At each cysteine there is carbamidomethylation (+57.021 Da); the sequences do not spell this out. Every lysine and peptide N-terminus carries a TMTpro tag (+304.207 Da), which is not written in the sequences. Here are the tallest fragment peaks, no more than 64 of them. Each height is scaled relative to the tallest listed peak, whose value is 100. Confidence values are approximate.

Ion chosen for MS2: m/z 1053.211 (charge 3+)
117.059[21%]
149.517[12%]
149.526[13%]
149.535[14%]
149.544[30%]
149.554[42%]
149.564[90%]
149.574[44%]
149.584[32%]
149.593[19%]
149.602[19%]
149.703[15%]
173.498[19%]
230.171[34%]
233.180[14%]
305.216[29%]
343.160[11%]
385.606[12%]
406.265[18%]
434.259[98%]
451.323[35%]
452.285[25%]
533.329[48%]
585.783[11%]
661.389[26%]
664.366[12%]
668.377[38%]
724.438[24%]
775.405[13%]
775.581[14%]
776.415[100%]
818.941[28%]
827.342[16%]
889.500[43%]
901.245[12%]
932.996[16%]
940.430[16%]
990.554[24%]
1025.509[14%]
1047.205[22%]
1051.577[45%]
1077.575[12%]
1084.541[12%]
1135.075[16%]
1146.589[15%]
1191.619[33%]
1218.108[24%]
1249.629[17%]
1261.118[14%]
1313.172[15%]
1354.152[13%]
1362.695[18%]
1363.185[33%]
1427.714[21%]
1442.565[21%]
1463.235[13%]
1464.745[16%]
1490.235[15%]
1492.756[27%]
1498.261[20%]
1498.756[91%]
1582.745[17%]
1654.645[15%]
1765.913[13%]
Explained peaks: 451.323 -> y1 +K | 724.438 -> y3 +SW | 1051.577 -> y6 +PTE | 668.377 -> y8++ +QR | 818.941 -> y11++ +TAE | 1765.913 -> y12 +E | 932.996 -> y13++ +V | 1084.541 -> y16++ +SSE | 1135.075 -> y17++ +T | 1191.619 -> y18++ +I | 1313.172 -> y20++ +QD | 1362.695 -> y21++ +V | 434.259 -> b1 +E | 533.329 -> b2 +V | 661.389 -> b3 +Q | 776.415 -> b4 +D | 889.500 -> b5 +I | 990.554 -> b6 +T | 1077.575 -> b7 +S | 1261.118 -> b20++ | 1354.152 -> b21++ +W | 406.265 -> a1 | 1047.205 -> p-H2O+++ | 305.216 -> intact tag
Peptide: EVQDITSSEVETAEQRPTESWK
Assignment confidence: 99%
Modifications: only the fixed ones
Molecular formula: C123[13C]14H219N31[15N]4O49
Calculated monoisotopic mass: 3156.6072 Da
Matched intensity: 44%
Bonds covered: 15 of 21
Neutral mass: 3156.611 Da

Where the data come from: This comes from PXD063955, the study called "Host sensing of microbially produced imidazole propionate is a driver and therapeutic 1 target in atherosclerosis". Organism: Mus musculus. The peptides result from digestion with trypsin. The spectra come from Orbitrap Fusion, and fragmentation was by HCD.